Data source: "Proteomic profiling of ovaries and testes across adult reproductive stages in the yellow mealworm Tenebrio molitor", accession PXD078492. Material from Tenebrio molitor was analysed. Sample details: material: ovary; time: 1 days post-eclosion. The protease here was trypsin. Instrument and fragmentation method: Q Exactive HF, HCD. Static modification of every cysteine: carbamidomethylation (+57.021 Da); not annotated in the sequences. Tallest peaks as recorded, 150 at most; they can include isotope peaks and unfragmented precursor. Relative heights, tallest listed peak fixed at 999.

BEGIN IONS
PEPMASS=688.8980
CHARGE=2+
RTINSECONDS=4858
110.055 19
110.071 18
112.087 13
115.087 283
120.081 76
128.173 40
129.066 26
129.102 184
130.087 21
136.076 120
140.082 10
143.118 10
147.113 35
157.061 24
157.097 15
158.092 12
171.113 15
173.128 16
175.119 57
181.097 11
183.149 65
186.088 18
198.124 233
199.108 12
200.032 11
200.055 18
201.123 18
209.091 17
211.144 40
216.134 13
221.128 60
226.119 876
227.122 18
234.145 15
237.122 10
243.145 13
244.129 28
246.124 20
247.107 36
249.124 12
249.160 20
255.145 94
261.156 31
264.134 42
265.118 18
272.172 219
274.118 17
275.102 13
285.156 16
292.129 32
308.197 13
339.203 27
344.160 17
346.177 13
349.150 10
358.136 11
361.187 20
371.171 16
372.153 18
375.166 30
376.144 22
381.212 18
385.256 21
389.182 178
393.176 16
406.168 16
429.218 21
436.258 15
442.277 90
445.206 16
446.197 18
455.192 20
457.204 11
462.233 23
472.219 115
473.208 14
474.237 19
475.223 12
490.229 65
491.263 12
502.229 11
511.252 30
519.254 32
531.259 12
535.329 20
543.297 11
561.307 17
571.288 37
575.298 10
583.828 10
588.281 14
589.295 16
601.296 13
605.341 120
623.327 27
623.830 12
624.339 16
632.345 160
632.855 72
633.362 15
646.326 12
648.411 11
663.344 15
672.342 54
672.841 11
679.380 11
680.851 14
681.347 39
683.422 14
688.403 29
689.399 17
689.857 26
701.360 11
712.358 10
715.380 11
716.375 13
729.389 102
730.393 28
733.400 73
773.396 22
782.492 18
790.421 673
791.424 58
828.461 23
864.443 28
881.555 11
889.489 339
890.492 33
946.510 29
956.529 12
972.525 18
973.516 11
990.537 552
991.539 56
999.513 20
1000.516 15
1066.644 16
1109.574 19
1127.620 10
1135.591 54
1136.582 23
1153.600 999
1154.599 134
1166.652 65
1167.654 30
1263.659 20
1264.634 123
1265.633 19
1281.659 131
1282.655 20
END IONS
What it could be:
1) LPPLQVPLGGSGNK: 0.90
Molecular formula: C62H105N17O18; Error: -0.7 ppm; Bond coverage: 10 of 13; Source protein: Uncharacterized protein (GEV33_011595, A0A8J6HB69)
Peak annotations: {"147.113": "y1", "261.156": "y2", "462.233": "y5", "519.254": "y6", "632.345": "y7", "729.389": "y8", "828.461": "y9", "956.529": "y10", "1166.652": "y12", "583.828": "y12 2+", "211.144": "b2", "308.197": "b3", "648.411": "b6", "129.102": "y1-H2O", "130.087": "y1-NH3", "243.145": "y2-H2O", "244.129": "y2-NH3", "445.206": "y5-NH3", "502.229": "y6-NH3", "712.358": "y8-NH3", "183.149": "a2", "730.393": "y8 isotope", "1167.654": "y12 isotope"}
Probably mixed in: TPLGQVVAAPVVAR (2+, m/z 689.41): y1 175.119, b2 199.108, y7 683.422, y8 782.492, y9 881.555, y11 1066.644